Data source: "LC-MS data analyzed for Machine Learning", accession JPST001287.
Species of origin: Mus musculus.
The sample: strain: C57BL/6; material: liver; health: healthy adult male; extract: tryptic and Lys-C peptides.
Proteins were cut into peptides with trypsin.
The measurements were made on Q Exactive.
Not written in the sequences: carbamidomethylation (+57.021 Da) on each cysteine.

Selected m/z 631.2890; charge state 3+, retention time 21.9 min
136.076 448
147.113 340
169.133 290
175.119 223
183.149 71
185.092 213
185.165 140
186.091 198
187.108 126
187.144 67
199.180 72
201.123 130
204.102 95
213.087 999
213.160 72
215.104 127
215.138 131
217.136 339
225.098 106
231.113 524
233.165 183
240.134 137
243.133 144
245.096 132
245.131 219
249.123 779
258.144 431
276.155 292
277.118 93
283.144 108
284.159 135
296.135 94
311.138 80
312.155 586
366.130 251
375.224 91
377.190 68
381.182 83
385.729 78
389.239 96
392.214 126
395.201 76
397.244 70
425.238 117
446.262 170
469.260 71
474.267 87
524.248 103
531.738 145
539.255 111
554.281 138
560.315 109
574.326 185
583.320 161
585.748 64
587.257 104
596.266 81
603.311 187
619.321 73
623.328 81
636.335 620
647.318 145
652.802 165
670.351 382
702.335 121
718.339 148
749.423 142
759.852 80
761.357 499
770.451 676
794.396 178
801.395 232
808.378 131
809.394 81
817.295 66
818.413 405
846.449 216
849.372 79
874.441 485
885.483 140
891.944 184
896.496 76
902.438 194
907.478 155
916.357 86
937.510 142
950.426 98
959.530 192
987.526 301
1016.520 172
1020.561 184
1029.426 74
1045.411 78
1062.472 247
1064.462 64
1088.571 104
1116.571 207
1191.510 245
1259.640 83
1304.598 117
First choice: EFPDVLECTMSHAVEK (confidence 99%)
Modifications: only the fixed ones
Theoretical neutral mass: 1890.8492 Da
Error: -2.1 ppm
Bonds covered: 14 of 15
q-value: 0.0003
Source protein: Glutamate--cysteine ligase regulatory subunit (Gclm, O09172)
Precursor neutral mass: 1890.845 Da
Stretches of unproven order: E1-F2
Fragment assignments:
m/z 147.113: y1
m/z 249.123: a2
m/z 258.144: y2-H2O
m/z 276.155: y2
m/z 277.118: b2
m/z 296.135: internal SHA
m/z 312.155: internal PDV
m/z 375.224: y3
m/z 395.201: internal SHAV
m/z 425.238: internal PDVL
m/z 446.262: y4
m/z 531.738: y9^2+
m/z 539.255: y14^3+
m/z 554.281: internal PDVLE
m/z 583.320: y5
m/z 587.257: y10-H2O^2+
m/z 596.266: y10^2+
m/z 652.802: y11^2+
m/z 670.351: y6
m/z 702.335: y12^2+
m/z 759.852: y13^2+
m/z 801.395: y7
m/z 808.378: y14^2+
m/z 902.438: y8
m/z 1062.472: y9
m/z 1191.510: y10
m/z 1304.598: y11